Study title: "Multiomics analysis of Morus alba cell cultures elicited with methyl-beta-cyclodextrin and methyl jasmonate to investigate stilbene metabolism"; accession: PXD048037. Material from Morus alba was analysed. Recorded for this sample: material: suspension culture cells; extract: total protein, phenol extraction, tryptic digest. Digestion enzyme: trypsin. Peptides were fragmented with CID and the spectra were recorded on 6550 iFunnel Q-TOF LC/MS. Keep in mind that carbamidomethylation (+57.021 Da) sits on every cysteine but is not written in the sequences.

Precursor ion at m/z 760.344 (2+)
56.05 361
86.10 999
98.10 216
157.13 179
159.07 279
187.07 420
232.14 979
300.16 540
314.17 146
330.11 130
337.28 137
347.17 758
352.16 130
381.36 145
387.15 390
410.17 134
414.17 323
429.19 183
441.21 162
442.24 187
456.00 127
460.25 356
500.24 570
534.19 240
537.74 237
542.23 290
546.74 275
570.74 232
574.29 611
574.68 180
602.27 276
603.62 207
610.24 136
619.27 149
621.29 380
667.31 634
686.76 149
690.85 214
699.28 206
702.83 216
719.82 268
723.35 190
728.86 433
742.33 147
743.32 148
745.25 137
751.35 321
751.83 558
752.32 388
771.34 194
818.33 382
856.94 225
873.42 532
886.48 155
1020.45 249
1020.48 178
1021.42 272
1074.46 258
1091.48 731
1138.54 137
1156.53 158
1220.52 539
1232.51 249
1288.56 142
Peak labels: 232.14 -> y2 +GR, 347.17 -> y3 +D, 460.25 -> y4 +L, 574.29 -> y5 +N, 873.42 -> y8 +NGQ, 1020.45 -> y9 +M(+15.99), 1091.48 -> y10 +A, 1220.52 -> y11 +E, 667.31 -> y12^2 +I, 702.83 -> y13^2 +A, 300.16 -> b3 +DAI, 429.19 -> b4 +E, 500.24 -> b5 +A, 818.33 -> b8 +M(+15.99)NG, 1288.56 -> b12, 442.24 -> y4-18, 1074.46 -> y10-17, 537.74 -> y10-17^2, 1156.53 -> y11-64, 751.35 -> p-18^2, 751.83 -> p-17^2, 414.17 -> int(NGQN), 86.10 -> immonium L/I
First choice: DAIEAM(+15.99)NGQNLDGR [almost certain]
Modified residues: oxidation on M6
Formula: C59H98N20O25S
Bonds covered: 11 of 13
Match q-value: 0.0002
Order not fixed by the main ion series: N7-G8, G13-R14